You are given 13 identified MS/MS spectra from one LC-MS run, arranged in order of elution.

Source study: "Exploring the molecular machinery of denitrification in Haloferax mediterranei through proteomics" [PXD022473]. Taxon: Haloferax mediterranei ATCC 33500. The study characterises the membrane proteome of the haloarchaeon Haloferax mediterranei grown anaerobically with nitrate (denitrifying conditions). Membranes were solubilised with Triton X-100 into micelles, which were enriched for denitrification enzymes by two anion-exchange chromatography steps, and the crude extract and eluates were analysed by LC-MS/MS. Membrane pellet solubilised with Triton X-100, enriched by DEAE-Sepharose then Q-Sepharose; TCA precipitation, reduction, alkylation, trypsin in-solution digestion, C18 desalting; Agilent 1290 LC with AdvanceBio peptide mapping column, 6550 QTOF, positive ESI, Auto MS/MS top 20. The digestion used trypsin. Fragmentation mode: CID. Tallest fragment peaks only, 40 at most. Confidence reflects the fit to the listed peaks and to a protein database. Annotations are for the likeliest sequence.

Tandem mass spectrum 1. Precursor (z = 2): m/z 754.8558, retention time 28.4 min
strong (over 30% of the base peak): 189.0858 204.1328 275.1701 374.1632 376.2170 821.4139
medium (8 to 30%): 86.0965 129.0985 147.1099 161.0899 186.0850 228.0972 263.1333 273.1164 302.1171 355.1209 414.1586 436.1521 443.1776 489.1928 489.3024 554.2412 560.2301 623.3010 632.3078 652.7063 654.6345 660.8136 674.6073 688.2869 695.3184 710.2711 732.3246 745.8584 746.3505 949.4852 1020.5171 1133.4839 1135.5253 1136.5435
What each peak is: y(1) +K (147.1099), y(2) +G (204.1328), y(3) +A (275.1701), y(4) +T (376.2170), y(5) +I (489.3024), y(8) +SMN (821.4139), y(9) +Q (949.4852), y(10) +A (1020.5171), y(11) +D (1135.5253), y(12)++ +Q (632.3078), y(13)++ +G (660.8136), b(2) +TS (189.0858), b(4) +GQ (374.1632), b(5) +D (489.1928), b(6) +A (560.2301), b(7) +Q (688.2869), b(11) (1133.4839), y(12)-H2O++ (623.3010), y(14)-H2O++ (695.3184), b(3)-H2O (228.0972), a(2) (161.0899), precursor-H2O++ (745.8584), precursor-NH3++ (746.3505), internal GQ (186.0850), internal SGQ (273.1164), imm L/I (86.0965)
Best candidate: TSGQDAQSMNITAGK
Conf.: very strong
Error: +2.2 ppm; Matched intensity: 77%; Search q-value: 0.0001; Precursor neutral mass: 1507.697 Da

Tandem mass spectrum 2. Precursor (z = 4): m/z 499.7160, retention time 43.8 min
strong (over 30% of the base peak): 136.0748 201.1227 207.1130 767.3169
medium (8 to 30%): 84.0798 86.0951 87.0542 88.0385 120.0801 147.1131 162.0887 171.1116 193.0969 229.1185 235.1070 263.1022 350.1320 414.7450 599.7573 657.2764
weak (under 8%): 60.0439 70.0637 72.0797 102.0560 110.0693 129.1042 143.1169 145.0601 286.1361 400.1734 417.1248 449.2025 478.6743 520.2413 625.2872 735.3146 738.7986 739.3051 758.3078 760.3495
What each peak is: y(1) +K (147.1131), y(10)++ (599.7573), y(10)+++ (400.1734), y(11)++ +D (657.2764), y(12)++ +Y (738.7986), y(13)++ +G (767.3169), b(2) +SF (235.1070), b(3) +D (350.1320), b(5) +IG (520.2413), y(13)-CH4SO++ (735.3146), y(13)-H2O++ (758.3078), a(1) (60.0439), a(2) (207.1130), internal IG-CO (143.1169), internal IG (171.1116), internal DI-CO (201.1227), internal DI (229.1185), internal FD (263.1022), internal DGED (417.1248), internal DIGY (449.2025), imm K-NH3 (84.0798), imm L/I (86.0951), imm D (88.0385), imm E (102.0560), imm H (110.0693), imm F (120.0801), imm Y (136.0748), y(12)++ iso1 (739.3051)
Best candidate: SFDIGYDGEDHHIM[Oxidation]SEK
Conf.: strong
Error: +1.6 ppm; Matched intensity: 82%; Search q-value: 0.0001; Source protein: Uncharacterized protein (HFX_5226, I3R9Z8); Location: 41-57; Organism: Haloferax mediterranei; Precursor neutral mass: 1994.835 Da

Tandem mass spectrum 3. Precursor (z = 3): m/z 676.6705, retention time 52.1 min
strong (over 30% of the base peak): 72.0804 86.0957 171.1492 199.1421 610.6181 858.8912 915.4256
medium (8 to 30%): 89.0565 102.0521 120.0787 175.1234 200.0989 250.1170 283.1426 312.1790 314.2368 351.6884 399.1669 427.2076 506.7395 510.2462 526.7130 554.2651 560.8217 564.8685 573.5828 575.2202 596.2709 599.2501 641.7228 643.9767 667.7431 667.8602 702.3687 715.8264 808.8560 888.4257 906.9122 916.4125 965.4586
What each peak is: y(2) +HR (312.1790), y(5) +YNI (702.3687), y(5)++ (351.6884), y(7) +GE (888.4257), y(15)++ (858.8912), y(16)++ +I (915.4256), b(2) +VV (199.1421), y(16)-NH3++ (906.9122), a(2) (171.1492), imm V (72.0804), imm L/I (86.0957), imm F (120.0787)
Best candidate: VVITADHGEAFGEYNIHR
Conf.: strong
Error: +1.8 ppm; Matched intensity: 57%; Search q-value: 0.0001; Precursor neutral mass: 2026.990 Da

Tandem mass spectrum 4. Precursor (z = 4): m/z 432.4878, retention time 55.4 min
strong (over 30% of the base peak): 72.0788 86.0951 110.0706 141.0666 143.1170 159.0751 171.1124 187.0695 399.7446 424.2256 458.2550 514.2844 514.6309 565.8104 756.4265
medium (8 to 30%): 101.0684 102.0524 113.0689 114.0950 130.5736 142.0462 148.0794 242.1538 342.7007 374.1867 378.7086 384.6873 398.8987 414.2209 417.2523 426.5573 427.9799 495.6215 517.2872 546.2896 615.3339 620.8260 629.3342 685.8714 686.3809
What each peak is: y(3) +LER (417.2523), y(4) +E (546.2896), y(6) +PI (756.4265), y(6)++ (378.7086), y(10)++ (629.3342), y(11)++ +L (685.8714), y(13)+++ +GL (514.2844), b(2) +GE (187.0695), y(10)-NH3++ (620.8260), a(2) (159.0751), precursor-H2O++++ (427.9799), internal GL-CO (143.1170), internal GL (171.1124), imm V (72.0788), imm L/I (86.0951), imm H (110.0706)
Best candidate: GEGLLQVHHPIELER
Conf.: strong
Error: +3.4 ppm; Matched intensity: 55%; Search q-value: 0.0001; Source protein: Deoxyuridine 5'-triphosphate nucleotidohydrolase (dcd_2, I3R682); Location: 115-129; Organism: Haloferax mediterranei; Precursor neutral mass: 1725.922 Da

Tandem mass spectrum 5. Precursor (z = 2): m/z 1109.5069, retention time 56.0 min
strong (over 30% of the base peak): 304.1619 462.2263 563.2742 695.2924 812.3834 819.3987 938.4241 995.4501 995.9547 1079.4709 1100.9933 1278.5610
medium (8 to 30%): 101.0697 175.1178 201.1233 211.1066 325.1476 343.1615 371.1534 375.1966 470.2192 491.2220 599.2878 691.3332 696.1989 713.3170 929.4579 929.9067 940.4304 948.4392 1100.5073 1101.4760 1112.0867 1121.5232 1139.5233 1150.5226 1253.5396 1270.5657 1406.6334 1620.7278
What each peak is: y(1) +R (175.1178), y(2) +E (304.1619), y(3) +A (375.1966), y(4) +S (462.2263), y(5) +T (563.2742), y(6) +Q (691.3332), y(7) +Q (819.3987), y(8) +E (948.4392), y(9) +M (1079.4709), y(10) +A (1150.5226), y(11) +Q (1278.5610), y(12) +Q (1406.6334), y(14) +DV (1620.7278), y(17)++ +PSA (938.4241), y(18)++ +N (995.4501), b(3) +EVN (343.1615), b(7) (713.3170), b(8) +V (812.3834), b(9) +Q (940.4304), b(11) +QA (1139.5233), b(12) +M (1270.5657), y(17)-NH3++ (929.9067), b(2)-H2O (211.1066), b(3)-H2O (325.1476), b(7)-H2O (695.2924), b(11)-H2O (1121.5232), b(12)-NH3 (1253.5396), a(2) (201.1233), precursor-H2O++ (1100.5073), precursor-NH3++ (1100.9933), internal PSAD (371.1534), internal PSADV (470.2192), imm Q (101.0697), y(18)++ iso1 (995.9547)
Best candidate: EVNPSADVQQAMEQQTSAER
Conf.: very strong
Error: +1.1 ppm; Matched intensity: 91%; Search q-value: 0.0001; Source protein: Phosphoesterase (hflC, I3R2N0); Location: 173-192; Organism: Haloferax mediterranei; Precursor neutral mass: 2216.999 Da

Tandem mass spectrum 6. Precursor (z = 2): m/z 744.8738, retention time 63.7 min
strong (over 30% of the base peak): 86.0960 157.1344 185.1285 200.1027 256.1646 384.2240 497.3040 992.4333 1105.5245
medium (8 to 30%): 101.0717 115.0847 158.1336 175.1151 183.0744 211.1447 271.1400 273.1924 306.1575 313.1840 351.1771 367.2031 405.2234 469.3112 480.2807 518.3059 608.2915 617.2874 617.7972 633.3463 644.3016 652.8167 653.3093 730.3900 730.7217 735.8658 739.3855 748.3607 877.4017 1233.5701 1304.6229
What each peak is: y(1) +R (175.1151), y(2) +M (306.1575), y(3) +V (405.2234), y(4) +L (518.3059), y(5) +D (633.3463), y(6) +D (748.3607), y(7) +E (877.4017), y(8) +D (992.4333), y(9) +I (1105.5245), y(10) +Q (1233.5701), y(10)++ (617.2874), y(11) +A (1304.6229), y(11)++ (652.8167), b(2) +LA (185.1285), b(3) +A (256.1646), b(4) +Q (384.2240), b(5) +I (497.3040), y(10)-H2O++ (608.2915), y(11)-NH3++ (644.3016), b(4)-NH3 (367.2031), b(5)-NH3 (480.2807), a(2) (157.1344), a(5) (469.3112), precursor-H2O++ (735.8658), internal AQ (200.1027), internal AAQ (271.1400), internal AQI (313.1840), imm L/I (86.0960), imm Q (101.0717)
Best candidate: LAAQIDEDDLVMR
Conf.: very strong
Error: +2.7 ppm; Matched intensity: 87%; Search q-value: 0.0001; Source protein: NADH dehydrogenase (nuoB, I3R385); Location: 214-226; Organism: Haloferax mediterranei; Precursor neutral mass: 1487.733 Da

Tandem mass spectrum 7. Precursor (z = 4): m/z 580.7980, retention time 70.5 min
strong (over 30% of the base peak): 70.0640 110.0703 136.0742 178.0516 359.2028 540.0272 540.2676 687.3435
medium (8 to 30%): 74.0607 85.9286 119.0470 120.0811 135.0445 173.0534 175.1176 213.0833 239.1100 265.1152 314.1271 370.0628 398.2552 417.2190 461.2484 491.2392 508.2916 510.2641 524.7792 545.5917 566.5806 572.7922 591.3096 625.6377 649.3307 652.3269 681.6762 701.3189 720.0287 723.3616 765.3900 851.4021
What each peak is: y(1) +R (175.1176), y(3) +PS (359.2028), y(10)++ (524.7792), y(14)+++ (510.2641), y(19)+++ (687.3435), b(15)+++ (545.5917), imm P (70.0640), imm T (74.0607), imm H (110.0703), imm Y (136.0742)
Best candidate: YPDATLMTHEIGAPHLVDPSR
Conf.: strong
Error: +13.4 ppm; Matched intensity: 43%; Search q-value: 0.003; Source protein: Hydrolase ( hydroxyacylglutathione hydrolase) (gloB, I3R643); Location: 88-108; Organism: Haloferax mediterranei; Precursor neutral mass: 2319.163 Da

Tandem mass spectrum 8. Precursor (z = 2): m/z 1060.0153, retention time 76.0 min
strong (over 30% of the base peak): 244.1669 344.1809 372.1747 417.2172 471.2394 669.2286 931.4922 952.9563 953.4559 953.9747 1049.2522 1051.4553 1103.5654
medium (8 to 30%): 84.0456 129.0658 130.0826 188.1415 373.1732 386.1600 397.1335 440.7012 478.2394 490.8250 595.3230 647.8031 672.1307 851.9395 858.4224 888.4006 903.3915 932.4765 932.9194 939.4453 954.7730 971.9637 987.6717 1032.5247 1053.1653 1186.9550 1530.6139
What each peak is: y(8) (931.4922), y(9) +T (1032.5247), y(10) +A (1103.5654), b(3) +LEE (372.1747), b(4) +V (471.2394), b(8) (903.3915), a(3) (344.1809)
Best candidate: LEEVSEESIATESLQGLER
Conf.: strong
Error: -7.9 ppm; Matched intensity: 23%; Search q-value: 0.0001; Source protein: Flavin-nucleotide-binding protein (HFX_2536, I3R7K7); Location: 91-109; Organism: Haloferax mediterranei; Precursor neutral mass: 2118.016 Da

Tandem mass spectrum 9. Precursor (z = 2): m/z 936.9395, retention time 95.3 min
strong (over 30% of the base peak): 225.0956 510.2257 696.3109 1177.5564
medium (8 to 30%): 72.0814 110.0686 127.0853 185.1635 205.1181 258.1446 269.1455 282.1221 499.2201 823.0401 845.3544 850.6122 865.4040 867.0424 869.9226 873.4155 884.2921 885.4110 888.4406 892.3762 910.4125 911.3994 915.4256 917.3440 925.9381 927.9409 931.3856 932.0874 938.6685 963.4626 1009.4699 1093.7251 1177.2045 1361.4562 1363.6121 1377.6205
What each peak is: y(7) (910.4125), y(8) +V (1009.4699), y(10) +PA (1177.5564), b(2) +SH (225.0956), b(3) +G (282.1221), b(5) +DL (510.2257), b(6) +W (696.3109), b(9) +PAV (963.4626), precursor-H2O++ (927.9409), internal AVS (258.1446), imm V (72.0814), imm H (110.0686)
Best candidate: SHGDLWPAVSDWFAER
Conf.: strong
Error: +2.9 ppm; Matched intensity: 44%; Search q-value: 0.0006; Source protein: Poly(3-hydroxyalkanoate) polymerase subunit PhaC (phaC, I3R9Z4); Location: 343-358; Organism: Haloferax mediterranei; Precursor neutral mass: 1871.864 Da

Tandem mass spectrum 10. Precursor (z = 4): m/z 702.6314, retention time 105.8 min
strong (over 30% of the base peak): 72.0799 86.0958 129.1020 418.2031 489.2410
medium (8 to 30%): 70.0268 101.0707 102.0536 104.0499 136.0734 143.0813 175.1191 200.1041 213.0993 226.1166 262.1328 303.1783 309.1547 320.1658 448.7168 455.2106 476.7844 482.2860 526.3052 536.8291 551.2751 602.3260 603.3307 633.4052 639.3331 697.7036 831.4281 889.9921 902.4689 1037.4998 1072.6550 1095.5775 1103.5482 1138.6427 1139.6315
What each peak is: y(1) +R (175.1191), y(2) +Q (303.1783), y(3) +D (418.2031), y(4) +A (489.2410), y(5) +L (602.3260), y(7) +QT (831.4281), y(8) +A (902.4689), b(10)++ (526.3052), b(11) +S (1138.6427), b(6)-H2O (633.4052), b(9)-NH3++ (482.2860), internal AQ (200.1041), internal PDEL (455.2106), internal PDELIA (639.3331), imm V (72.0799), imm L/I (86.0958), imm Q (101.0707), imm E (102.0536)
Best candidate: VKPNLVLSEASPDELIAEAQTLADQR
Conf.: strong
Error: +9.0 ppm; Matched intensity: 56%; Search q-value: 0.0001; Source protein: Type I phosphodiesterase/nucleotide pyrophosphatase (HFX_1586, I3R4Y2); Location: 153-178; Organism: Haloferax mediterranei; Precursor neutral mass: 2806.496 Da

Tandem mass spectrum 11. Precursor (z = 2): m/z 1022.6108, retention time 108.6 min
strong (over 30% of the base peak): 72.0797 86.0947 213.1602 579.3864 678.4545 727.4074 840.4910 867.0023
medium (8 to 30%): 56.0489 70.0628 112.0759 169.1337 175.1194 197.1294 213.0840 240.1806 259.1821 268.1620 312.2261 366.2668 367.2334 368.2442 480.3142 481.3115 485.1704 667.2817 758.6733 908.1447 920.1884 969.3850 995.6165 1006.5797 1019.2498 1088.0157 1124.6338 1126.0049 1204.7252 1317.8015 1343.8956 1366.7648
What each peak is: y(1) +R (175.1194), y(6) (727.4074), y(7) +I (840.4910), y(10) +GQV (1124.6338), y(12) +LE (1366.7648), y(16)++ (867.0023), b(2) +VL (213.1602), b(3) +V (312.2261), b(6) +PVA (579.3864), b(7) +V (678.4545), b(12) (1204.7252), b(13) +I (1317.8015), internal VP-CO (169.1337), internal VP (197.1294), internal VPVA (367.2334), internal PVAVL (480.3142), imm P (70.0628), imm V (72.0797), imm L/I (86.0947)
Best candidate: VLVPVAVLEGQVIPDQVIR
Conf.: strong
Error: -1.1 ppm; Matched intensity: 66%; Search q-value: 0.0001; Source protein: Universal stress protein (HFX_6158, I3RAM2); Location: 9-27; Organism: Haloferax mediterranei; Precursor neutral mass: 2043.207 Da

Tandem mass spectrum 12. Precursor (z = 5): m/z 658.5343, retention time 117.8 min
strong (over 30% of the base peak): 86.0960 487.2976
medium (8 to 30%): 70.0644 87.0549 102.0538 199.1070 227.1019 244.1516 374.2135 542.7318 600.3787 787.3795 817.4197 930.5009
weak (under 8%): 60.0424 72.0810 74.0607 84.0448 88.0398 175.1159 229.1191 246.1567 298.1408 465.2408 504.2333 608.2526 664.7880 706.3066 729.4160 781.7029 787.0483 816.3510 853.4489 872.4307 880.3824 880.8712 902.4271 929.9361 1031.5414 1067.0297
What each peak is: y(1) +R (175.1159), y(2) +A (246.1567), y(3) +Q (374.2135), y(4) +L (487.2976), y(4)++ (244.1516), y(5) +I (600.3787), y(6) +E (729.4160), y(9) +TSN (1031.5414), y(18)++ (1067.0297), b(7) (817.4197), b(8) +L (930.5009), b(20)+++ (787.0483), b(15)-H2O++ (872.4307), internal PE-CO (199.1070), internal PE (227.1019), internal LD (229.1191), internal PEA (298.1408), imm P (70.0644), imm T (74.0607), imm E-H2O (84.0448), imm L/I (86.0960), imm N (87.0549), imm D (88.0398), imm E (102.0538), b(20)+++ iso1 (787.3795)
Best candidate: IRDFLDGLPEALEEYHDMITSNEILQAR
Conf.: strong
Error: +6.6 ppm; Matched intensity: 84%; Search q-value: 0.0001; Source protein: NADH dehydrogenase, subunit CD (Ubiquinone) (nuoCD, I3R386); Location: 357-384; Organism: Haloferax mediterranei; Precursor neutral mass: 3287.635 Da

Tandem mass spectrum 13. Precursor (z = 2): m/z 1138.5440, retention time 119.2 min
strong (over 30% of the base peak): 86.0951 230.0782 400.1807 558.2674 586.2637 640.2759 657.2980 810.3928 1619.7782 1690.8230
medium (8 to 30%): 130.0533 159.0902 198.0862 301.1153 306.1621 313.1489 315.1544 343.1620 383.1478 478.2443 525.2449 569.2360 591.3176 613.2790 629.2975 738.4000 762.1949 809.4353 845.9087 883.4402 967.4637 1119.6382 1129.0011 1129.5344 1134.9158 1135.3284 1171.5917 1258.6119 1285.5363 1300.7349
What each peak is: y(2) +MR (306.1621), y(4) +TA (478.2443), y(5) +I (591.3176), y(6) +F (738.4000), y(7) +A (809.4353), y(10) +SFQ (1171.5917), y(11) +S (1258.6119), y(14) +PTY (1619.7782), y(14)++ (810.3928), y(15) +A (1690.8230), y(15)++ (845.9087), y(17)++ +GW (967.4637), b(2) +DN (230.0782), b(3) +I (343.1620), b(4) +G (400.1807), b(5) +W (586.2637), b(6) +A (657.2980), b(5)-NH3 (569.2360), b(6)-NH3 (640.2759), a(5) (558.2674), precursor-H2O++ (1129.5344), imm L/I (86.0951), imm W (159.0902)
Best candidate: DNIGWAPTYSSFQAFITAMR
Conf.: very strong
Error: +0.1 ppm; Matched intensity: 75%; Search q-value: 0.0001; Source protein: ABC-type iron(III) transport system,substrate-binding protein (sfuA, I3R5I9); Location: 210-229; Organism: Haloferax mediterranei; Precursor neutral mass: 2275.073 Da